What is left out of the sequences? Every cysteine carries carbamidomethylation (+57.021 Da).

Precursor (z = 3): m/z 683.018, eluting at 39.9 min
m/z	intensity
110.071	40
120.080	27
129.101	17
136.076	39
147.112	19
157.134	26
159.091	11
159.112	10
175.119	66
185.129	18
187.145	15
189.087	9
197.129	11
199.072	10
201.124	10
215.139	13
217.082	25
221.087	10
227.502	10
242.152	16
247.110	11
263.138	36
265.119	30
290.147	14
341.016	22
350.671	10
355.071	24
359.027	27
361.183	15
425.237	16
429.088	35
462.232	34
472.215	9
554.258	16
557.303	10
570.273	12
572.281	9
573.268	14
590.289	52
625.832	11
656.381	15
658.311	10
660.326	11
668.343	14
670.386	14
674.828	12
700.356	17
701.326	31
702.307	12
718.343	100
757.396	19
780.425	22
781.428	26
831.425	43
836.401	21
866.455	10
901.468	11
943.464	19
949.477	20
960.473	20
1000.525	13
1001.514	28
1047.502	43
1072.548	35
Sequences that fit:
- ALSR(+0.98)QLSSGVSEIQQTADR | likely
- ALSRQ(+0.98)LSSGVSEIQQTADR | long shot
Neutral mass: 2046.032 Da
Fragment assignments under the best match:
110.071	40	unassigned
120.080	27	unassigned
129.101	17	unassigned
136.076	39	unassigned
147.112	19	unassigned
157.134	26	a2
159.091	11	unassigned
159.112	10	unassigned
175.119	66	y1
185.129	18	b2
187.145	15	unassigned
189.087	9	int(SE-CO)
197.129	11	unassigned
199.072	10	int(SE-H2O)
201.124	10	int(LS)
215.139	13	unassigned
217.082	25	int(SE)
221.087	10	unassigned
227.502	10	unassigned
242.152	16	unassigned
247.110	11	unassigned
263.138	36	unassigned
265.119	30	unassigned
290.147	14	y2
341.016	22	unassigned
350.671	10	y6-H2O++
355.071	24	unassigned
359.027	27	unassigned
361.183	15	y3
425.237	16	unassigned
429.088	35	unassigned
462.232	34	y4
472.215	9	unassigned
554.258	16	unassigned
557.303	10	b5
570.273	12	unassigned
572.281	9	y5-H2O
573.268	14	y5-NH3
590.289	52	y5
625.832	11	unassigned
656.381	15	unassigned
658.311	10	unassigned
660.326	11	unassigned
668.343	14	unassigned
670.386	14	b6
674.828	12	unassigned
700.356	17	unassigned
701.326	31	y6-NH3
702.307	12	unassigned
718.343	100	y6
757.396	19	unassigned
780.425	22	unassigned
781.428	26	unassigned
831.425	43	y7
836.401	21	unassigned
866.455	10	unassigned
901.468	11	b9
943.464	19	y8-NH3
949.477	20	unassigned
960.473	20	y8
1000.525	13	b10
1001.514	28	unassigned
1047.502	43	y9
1072.548	35	unassigned

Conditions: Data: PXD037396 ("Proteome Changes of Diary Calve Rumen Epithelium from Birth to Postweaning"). The sample is from Bos taurus. Sample conditions: strain: Holstein; material: rumen epithelium. Peptides were generated by digestion with trypsin. Instrument = Q Exactive HF; fragmentation = HCD.